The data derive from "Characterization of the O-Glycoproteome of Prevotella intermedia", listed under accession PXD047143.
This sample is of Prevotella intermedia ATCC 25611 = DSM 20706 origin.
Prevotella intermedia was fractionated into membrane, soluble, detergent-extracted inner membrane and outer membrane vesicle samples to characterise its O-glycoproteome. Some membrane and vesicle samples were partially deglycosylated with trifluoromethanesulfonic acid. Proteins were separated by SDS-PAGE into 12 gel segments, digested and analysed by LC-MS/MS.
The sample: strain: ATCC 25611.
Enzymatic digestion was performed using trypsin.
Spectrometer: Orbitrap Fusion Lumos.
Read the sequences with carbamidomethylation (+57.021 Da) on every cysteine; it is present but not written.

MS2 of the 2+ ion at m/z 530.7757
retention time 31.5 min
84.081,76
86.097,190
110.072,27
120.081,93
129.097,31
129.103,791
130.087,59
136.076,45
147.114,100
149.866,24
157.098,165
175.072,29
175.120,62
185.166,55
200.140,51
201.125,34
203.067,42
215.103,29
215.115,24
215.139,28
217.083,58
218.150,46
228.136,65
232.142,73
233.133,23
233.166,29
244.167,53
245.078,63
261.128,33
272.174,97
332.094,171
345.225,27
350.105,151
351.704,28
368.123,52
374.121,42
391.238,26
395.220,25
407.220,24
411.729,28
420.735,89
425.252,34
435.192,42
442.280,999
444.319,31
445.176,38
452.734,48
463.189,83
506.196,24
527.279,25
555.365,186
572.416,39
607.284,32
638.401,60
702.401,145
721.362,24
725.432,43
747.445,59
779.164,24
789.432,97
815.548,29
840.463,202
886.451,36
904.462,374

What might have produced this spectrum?
GVDSM[Oxidation]IPIGR (99%)

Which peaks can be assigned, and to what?
y1 = 175.120 | y2 = 232.142 | y3 = 345.225 | y4 = 442.280 | y5 = 555.365 | y6 = 702.401 | y6^2+ = 351.704 | y7 = 789.432 | y7^2+ = 395.220 | y8 = 904.462 | y8^2+ = 452.734 | b2 = 157.098 | b5 = 506.196 | y2-NH3 = 215.115 | y4-NH3 = 425.252 | y6-CH4SO = 638.401 | y7-CH4SO = 725.432 | y8-CH4SO = 840.463 | y8-CH4SO^2+ = 420.735 | a2 = 129.103 | internal-DS-CO = 175.072 | internal-DS = 203.067 | internal-VD = 215.103 | internal-M[Oxidation]I-CO = 233.133 | internal-M[Oxidation]I = 261.128 | internal-DSM[Oxidation]-H2O = 332.094 | internal-DSM[Oxidation] = 350.105 | internal-DSM[Oxidation]I = 463.189 | imm. L/I = 86.097

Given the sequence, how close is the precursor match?
Compared with the calculated m/z (530.7764), the error amounts to -1.4 ppm.

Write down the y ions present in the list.
y1, y2, y3, y4, y5, y6, y7 and y8.

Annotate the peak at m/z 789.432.
Peak m/z 789.432 -> y7: the last 7 residues (SMIPIGR), charge 1+.